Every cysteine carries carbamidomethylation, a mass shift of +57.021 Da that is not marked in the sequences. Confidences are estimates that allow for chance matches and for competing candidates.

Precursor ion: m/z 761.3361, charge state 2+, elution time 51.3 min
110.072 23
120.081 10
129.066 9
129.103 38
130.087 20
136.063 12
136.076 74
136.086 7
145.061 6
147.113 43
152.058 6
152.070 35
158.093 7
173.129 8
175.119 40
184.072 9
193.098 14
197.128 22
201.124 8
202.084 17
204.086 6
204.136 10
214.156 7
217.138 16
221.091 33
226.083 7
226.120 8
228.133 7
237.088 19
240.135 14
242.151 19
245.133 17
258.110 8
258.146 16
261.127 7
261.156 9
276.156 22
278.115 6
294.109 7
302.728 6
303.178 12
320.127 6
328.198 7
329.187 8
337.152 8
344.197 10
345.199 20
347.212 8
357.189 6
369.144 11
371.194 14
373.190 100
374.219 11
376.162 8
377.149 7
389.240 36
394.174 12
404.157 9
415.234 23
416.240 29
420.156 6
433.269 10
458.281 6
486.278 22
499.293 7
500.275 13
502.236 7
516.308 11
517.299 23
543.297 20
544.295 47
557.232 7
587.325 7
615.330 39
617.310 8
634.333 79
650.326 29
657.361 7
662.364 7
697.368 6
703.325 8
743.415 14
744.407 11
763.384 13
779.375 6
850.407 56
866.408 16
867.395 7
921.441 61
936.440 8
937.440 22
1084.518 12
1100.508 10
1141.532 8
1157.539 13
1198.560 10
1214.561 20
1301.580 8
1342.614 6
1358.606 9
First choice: no confident match
Neutral mass: 1520.658 Da

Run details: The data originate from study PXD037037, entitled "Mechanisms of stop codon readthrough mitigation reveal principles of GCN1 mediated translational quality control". Species listed for the study: Caenorhabditis elegans and Homo sapiens. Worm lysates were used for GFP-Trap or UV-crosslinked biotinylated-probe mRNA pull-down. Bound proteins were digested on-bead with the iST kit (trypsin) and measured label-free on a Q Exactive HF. The protease here was trypsin. Data were collected with HCD fragmentation on Q Exactive HF.